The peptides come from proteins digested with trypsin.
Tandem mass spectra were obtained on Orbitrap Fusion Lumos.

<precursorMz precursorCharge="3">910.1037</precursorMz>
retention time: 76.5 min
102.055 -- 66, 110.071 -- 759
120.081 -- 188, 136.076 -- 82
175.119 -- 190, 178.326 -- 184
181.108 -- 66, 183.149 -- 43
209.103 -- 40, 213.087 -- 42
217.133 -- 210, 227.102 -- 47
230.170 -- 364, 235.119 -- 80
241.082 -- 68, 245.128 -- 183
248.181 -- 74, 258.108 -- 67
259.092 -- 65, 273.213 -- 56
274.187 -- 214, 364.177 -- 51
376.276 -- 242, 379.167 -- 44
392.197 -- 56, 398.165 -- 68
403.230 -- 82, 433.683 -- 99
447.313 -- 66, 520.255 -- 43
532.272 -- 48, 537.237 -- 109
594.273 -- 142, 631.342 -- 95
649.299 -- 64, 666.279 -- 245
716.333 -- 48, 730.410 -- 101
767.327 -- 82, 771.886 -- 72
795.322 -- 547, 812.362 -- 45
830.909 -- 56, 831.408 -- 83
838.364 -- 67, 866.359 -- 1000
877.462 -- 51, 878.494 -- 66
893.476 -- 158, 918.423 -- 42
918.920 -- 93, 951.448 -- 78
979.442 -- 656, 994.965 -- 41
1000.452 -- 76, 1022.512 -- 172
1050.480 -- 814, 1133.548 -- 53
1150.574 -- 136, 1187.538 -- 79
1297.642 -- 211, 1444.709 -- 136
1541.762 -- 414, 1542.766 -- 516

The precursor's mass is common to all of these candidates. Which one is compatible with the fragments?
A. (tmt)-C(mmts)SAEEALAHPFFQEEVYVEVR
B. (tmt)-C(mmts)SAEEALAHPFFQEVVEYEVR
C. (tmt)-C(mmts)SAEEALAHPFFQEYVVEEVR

(tmt)-C(mmts)SAEEALAHPFFQEYVVEEVR, choice C. Matched b and y ions per candidate: 20 for A, 20 for B and 23 for C.

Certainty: 99%
Annotated peaks: imm. E 102.055, imm. H 110.071, imm. F 120.081, imm. Y 136.076, y1 175.119, int(AH-CO) 181.108, int(AH) 209.103, int(PF-CO) 217.133, tag ion 230.170, int(HP) 235.119, int(EE-H2O) 241.082, int(PF) 245.128, int(QE) 258.108, int(EE) 259.092, y2 274.187, b1 379.167, int(PFF) 392.197, y3 403.230, int(PFFQ) 520.255, y4 532.272, b3 537.237, b9^2 594.273, y5 631.342, int(PFFQE) 649.299, b4 666.279, b11^2 716.333, y6 730.410, a5 767.327, b5 795.322, int(PFFQEY) 812.362, y13-H2O^2 830.909, y13-NH3^2 831.408, a6 838.364, b6 866.359, y7 893.476, b14^2 918.423, a7 951.448, b7 979.442, y8 1022.512, b8 1050.480, y9-NH3 1133.548, y9 1150.574, b9 1187.538, y10 1297.642, y11 1444.709, y12 1541.762, y12 13C 1542.766